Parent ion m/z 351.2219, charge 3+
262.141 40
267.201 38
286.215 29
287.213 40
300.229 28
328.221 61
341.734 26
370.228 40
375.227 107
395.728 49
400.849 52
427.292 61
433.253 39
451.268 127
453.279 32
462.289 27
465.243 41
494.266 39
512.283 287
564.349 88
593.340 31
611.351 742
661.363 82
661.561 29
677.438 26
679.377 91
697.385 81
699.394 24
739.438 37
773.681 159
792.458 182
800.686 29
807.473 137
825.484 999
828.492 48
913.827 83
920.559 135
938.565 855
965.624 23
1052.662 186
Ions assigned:
* 262.141 = y2+
* 375.227 = y3+
* 512.283 = y4+
* 611.351 = y5+
* 825.484 = y6+
* 938.565 = y7+
* 677.438 = b5+
* 453.279 = b7++
* 494.266 = y4-H2O+
* 593.340 = y5-H2O+
* 807.473 = y6-H2O+
* 920.559 = y7-H2O+
* 300.229 = internal IK(+86.04)-CO
* 328.221 = internal IK(+86.04)
* 427.292 = internal IK(+86.04)V
* 451.268 = internal K(+86.04)VH
* 564.349 = internal IK(+86.04)VH
Call: LIK(+86.04)VHLDK
ID confidence: 0.85
Mods: hydroxyisobutyrylation on K3; Theoretical neutral mass: 1050.6437 Da; Mass error: +0.1 ppm; Intensity explained: 73%; Bonds covered: 7 of 7; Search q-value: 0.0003; Protein match: Small ribosomal subunit protein eS7 (Rps7, P62082); Order taken from the database: none

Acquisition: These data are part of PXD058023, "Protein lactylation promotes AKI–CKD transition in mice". The origin of the sample is Mus musculus. Conditions of this sample: material: kidney. Digestion: trypsin. Instrument for these spectra: timsTOF Pro. Where isotope peaks gave a fragment's charge, it was converted to its singly charged m/z.